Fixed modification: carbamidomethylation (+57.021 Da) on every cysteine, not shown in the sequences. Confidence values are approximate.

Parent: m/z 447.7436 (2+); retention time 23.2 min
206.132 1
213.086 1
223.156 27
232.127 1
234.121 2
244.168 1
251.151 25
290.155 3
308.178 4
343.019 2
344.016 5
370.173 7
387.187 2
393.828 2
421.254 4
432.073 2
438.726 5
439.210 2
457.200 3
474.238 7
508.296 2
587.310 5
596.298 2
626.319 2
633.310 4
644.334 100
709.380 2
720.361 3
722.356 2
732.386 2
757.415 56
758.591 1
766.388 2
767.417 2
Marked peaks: 474.238 [y4], 587.310 [y5], 644.334 [y6], 757.415 [y7], 251.151 [b2], 308.178 [b3], 421.254 [b4], 508.296 [b5], 720.361 [b7], 370.173 [y3-NH3], 457.200 [y4-NH3], 626.319 [y6-H2O], 223.156 [a2], 213.086 [internal-PD]
Likeliest peptide: HLGISPDR
How sure: 0.99
Other possibilities: nothing close
Modified residues: none | Chemical formula: C38H63N13O12 | Precursor error: +0.8 ppm | Matched intensity: 85% | Cleavages seen: 6 of 7 | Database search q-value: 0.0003 | Residues the ladder does not order: P6-D7

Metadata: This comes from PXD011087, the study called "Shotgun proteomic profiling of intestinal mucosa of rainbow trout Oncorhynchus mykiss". This sample is of Oncorhynchus mykiss origin. Experimental condition: material: posterior intestinal mucosa; treatment: Yersinia ruckeri biotype 2 (A7959-11) bath exposure; time: 3 days post exposure; extract: FASP tryptic digest. The protease here was trypsin. MS used: TripleTOF 5600.